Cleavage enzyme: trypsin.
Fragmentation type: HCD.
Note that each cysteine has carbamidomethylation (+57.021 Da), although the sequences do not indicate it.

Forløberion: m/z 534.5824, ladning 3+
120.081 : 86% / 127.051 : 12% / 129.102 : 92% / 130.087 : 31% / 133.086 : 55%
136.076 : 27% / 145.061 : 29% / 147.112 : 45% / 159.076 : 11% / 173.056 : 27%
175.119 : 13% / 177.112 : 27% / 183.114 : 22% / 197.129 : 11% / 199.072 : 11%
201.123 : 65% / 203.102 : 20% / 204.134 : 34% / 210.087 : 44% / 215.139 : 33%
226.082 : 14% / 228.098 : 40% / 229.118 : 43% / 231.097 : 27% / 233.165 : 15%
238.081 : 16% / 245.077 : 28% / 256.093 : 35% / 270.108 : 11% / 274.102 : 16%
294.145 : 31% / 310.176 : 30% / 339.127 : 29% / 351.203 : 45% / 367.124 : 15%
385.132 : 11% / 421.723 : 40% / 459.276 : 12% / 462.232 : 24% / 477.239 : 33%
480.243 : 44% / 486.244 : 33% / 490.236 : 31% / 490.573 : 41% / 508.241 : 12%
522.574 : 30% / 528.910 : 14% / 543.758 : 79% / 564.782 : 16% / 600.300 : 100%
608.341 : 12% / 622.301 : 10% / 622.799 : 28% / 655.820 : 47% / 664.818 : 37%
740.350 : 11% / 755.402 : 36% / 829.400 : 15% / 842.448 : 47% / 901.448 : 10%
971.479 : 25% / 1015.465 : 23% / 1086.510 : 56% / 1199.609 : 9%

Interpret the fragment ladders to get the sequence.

For precursor m/z 534.5824 and charge 3+: neutral mass 1600.725 Da.

The y series goes from the C-terminus, and its starting value is water plus a proton (19.018):
y1 147.112: +128.094 = K
y2 204.134: +57.022 = G
y3 351.203: +147.069 = F
y4 480.243: +129.040 = E
y5 608.341: +128.098 = K
y6 755.402: +147.061 = F
y7 842.448: +87.046 = S
y8 971.479: +129.031 = E
y9 1086.510: +115.031 = D
Remaining mass between the last y ion and MH+: 515.22 = a gap of unknown composition

The b series is read from the N-terminus and starts from a proton (1.007):
b2 173.056: +172.049 = a gap that may be D + G (this step gives no order)
b3 274.102: +101.046 = T

From b 274.102, y 1086.510 and the neutral mass: 242.13 = a gap that may be E + L/I, or K + N (this step gives no order)

Sequence with mass gaps: (172.049 Da)T(242.13 Da)DESFKEFGK.

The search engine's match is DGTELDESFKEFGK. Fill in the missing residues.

- DG: calculated 172.048, observed 172.049
- EL: calculated 242.127, observed 242.13
Total: 1600.726 Da calculated, 1600.725 Da from the precursor.

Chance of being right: 99%
Peak assignments: 147.112 -> y1 | 204.134 -> y2 | 351.203 -> y3 | 480.243 -> y4 | 608.341 -> y5 | 755.402 -> y6 | 842.448 -> y7 | 421.723 -> y7(2+) | 971.479 -> y8 | 486.244 -> y8(2+) | 1086.510 -> y9 | 543.758 -> y9(2+) | 600.300 -> y10(2+) | 664.818 -> y11(2+) | 173.056 -> b2 | 274.102 -> b3 | 129.102 -> y1-H2O | 130.087 -> y1-NH3 | 462.232 -> y4-H2O | 477.239 -> y8-H2O(2+) | 655.820 -> y11-H2O(2+) | 256.093 -> b3-H2O | 385.132 -> b4-H2O | 145.061 -> a2 | 528.910 -> prec-NH3(3+) | 159.076 -> int(GT) | 201.123 -> int(LD-CO) | 203.102 -> int(TE-CO) | 229.118 -> int(LD) | 231.097 -> int(TE) | 245.077 -> int(DE) | 120.081 -> imm. F